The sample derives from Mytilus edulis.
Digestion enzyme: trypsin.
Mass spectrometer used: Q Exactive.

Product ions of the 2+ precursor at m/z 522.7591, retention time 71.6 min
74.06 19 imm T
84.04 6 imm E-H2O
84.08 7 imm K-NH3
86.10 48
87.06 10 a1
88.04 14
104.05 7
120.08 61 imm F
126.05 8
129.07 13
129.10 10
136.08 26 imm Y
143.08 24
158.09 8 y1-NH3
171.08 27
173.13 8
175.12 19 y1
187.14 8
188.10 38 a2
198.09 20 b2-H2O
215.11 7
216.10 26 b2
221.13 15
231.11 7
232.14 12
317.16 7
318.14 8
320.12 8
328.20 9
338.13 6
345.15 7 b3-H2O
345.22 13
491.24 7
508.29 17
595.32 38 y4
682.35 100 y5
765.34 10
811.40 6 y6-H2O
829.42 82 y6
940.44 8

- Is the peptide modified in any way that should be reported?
  No modification to report.

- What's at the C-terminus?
  Arginine [R].

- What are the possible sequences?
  {"NTFSKYER": "98%"}

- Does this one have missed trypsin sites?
  1 in total, after K5.

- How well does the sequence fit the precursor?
  The m/z calculates to 522.7591, so the error is 0.0 ppm.

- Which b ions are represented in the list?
  b2.